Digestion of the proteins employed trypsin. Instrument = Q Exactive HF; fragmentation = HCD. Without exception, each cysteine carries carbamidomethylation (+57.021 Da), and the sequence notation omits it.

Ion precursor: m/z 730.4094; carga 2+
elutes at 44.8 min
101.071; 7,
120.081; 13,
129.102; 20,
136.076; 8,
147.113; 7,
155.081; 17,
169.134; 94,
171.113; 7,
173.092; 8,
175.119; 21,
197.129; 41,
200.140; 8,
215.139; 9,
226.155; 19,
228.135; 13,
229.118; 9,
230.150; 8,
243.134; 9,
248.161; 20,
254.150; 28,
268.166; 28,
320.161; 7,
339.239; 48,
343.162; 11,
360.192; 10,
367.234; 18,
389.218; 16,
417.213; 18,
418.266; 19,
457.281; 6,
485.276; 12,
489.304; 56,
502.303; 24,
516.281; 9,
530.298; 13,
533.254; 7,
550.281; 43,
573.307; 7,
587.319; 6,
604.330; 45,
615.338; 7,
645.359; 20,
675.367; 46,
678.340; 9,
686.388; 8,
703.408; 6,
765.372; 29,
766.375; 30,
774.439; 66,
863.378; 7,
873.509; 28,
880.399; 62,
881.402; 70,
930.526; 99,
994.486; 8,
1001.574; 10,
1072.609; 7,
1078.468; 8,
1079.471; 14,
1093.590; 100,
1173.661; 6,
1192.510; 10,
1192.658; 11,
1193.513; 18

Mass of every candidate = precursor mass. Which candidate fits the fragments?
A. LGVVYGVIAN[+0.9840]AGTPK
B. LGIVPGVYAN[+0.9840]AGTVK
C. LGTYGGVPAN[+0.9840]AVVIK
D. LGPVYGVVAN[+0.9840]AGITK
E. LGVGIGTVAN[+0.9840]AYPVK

D, peptide LGPVYGVVAN[+0.9840]AGITK. Matched b and y ion counts: 3 for A, 3 for B, 3 for C, 18 for D and 3 for E.

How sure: 99%
Matched peaks: [(1093.590, "y11"), (930.526, "y10"), (169.134, "int PV-28"), (774.439, "y8"), (489.304, "y5"), (339.239, "a4"), (675.367, "y7"), (604.330, "y6"), (197.129, "int PV"), (254.150, "int GPV"), (873.509, "y9"), (268.166, "b3"), (502.303, "a5"), (129.102, "y1-18"), (645.359, "y13^2"), (248.161, "y2"), (418.266, "y4"), (417.213, "int GPVY"), (367.234, "b4"), (155.081, "int GP"), (530.298, "b5"), (1192.658, "y12"), (360.192, "int PVY"), (215.139, "int IT"), (516.281, "int PVYGV"), (230.150, "y2-18"), (686.388, "b7"), (136.076, "imm(Y)"), (320.161, "int VYG"), (171.113, "b2"), (147.113, "y1"), (587.319, "b6")]